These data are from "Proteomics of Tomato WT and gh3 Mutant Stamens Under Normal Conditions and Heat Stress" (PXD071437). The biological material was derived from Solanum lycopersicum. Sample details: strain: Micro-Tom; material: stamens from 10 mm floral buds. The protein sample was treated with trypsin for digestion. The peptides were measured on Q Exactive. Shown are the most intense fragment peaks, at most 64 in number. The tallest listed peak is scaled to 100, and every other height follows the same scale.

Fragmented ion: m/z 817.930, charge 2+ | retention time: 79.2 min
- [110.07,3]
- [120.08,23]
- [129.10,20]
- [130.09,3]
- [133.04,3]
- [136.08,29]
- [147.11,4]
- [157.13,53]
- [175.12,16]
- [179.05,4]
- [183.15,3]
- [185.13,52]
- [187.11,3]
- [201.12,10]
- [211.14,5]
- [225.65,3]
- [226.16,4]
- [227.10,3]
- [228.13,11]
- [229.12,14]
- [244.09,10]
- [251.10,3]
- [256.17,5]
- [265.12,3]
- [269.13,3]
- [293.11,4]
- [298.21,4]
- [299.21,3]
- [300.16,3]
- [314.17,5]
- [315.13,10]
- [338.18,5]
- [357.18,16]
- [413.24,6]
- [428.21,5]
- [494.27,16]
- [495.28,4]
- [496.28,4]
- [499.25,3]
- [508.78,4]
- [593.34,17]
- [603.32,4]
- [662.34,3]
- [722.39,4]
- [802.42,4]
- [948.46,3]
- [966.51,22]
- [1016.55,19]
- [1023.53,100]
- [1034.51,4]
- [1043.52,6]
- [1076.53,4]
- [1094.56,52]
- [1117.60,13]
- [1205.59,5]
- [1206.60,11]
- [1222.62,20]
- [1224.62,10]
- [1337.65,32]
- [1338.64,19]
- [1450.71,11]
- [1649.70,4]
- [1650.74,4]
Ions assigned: y1 +R = 175.12 | y2 +Y = 338.18 | y4 +GV = 494.27 | y5 +V = 593.34 | y8 +FPE = 966.51 | y9 +G = 1023.53 | y10 +A = 1094.56 | y11 +Q = 1222.62 | y12 +D = 1337.65 | b2 +AI = 185.13 | b3 +L = 298.21 | b4 +D = 413.24 | y7-NH3 = 802.42 | y11-NH3 = 1205.59 | a2 = 157.13 | int LD-CO = 201.12 | int PE = 227.10 | int LD = 229.12 | int DQ = 244.09 | int VGV = 256.17 | int DQA = 315.13 | int LDQ = 357.18 | imm(F) = 120.08 | imm(Y) = 136.08
Assignment: AILDQAGFPEVGVYR
ID confidence: firm, 99%
Molecular formula: C75H115N19O22 | Calculated monoisotopic mass: 1633.8464 Da | Bond coverage: 10 of 14 | Taxon: Solanum lycopersicum | Measured neutral mass: 1633.845 Da